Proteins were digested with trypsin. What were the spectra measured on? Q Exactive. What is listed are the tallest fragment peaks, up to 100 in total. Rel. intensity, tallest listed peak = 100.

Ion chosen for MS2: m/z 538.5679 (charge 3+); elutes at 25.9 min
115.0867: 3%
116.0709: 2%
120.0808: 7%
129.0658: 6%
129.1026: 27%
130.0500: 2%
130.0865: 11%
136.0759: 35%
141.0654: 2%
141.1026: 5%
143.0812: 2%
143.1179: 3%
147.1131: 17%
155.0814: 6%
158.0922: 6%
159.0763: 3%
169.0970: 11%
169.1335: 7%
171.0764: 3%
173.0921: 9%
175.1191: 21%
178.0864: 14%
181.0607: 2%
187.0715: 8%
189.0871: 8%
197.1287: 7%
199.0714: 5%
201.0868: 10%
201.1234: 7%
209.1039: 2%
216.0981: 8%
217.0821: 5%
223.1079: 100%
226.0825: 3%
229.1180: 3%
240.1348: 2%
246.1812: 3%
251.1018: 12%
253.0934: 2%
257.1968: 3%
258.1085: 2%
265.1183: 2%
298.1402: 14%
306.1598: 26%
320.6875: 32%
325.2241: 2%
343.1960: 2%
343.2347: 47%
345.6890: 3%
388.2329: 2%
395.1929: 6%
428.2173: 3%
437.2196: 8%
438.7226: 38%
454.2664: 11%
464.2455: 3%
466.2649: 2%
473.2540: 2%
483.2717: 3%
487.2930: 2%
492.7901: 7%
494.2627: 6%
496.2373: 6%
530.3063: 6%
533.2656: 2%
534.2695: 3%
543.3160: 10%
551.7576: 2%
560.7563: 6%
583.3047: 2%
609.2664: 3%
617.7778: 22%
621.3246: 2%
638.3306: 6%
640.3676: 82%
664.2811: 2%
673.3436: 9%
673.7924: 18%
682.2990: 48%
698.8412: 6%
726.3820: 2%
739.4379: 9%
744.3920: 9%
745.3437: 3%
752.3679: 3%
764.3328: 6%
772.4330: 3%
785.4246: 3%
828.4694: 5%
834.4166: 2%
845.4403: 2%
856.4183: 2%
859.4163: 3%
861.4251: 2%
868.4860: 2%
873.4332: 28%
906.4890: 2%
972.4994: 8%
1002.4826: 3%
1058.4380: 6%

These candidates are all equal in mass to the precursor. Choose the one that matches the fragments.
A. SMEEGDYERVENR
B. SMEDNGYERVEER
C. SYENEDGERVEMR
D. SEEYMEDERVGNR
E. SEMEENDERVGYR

Final answer: C, SYENEDGERVEMR. Counting the matched b and y ions gives 1 for A, 1 for B, 10 for C, 2 for D and 3 for E.

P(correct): 0.99
Marked peaks:
223.1079: a2
682.2990: y11²⁺
438.7226: y7²⁺
136.0759: imm Y
306.1598: y2
617.7778: y10²⁺
175.1191: y1
673.7924: y11-NH3²⁺
251.1018: b2
673.3436: y5-NH3
560.7563: y9²⁺
496.2373: y8²⁺
158.0922: y1-NH3
534.2695: y4
859.4163: y7-NH3
345.6890: y5²⁺
609.2664: y10-NH3²⁺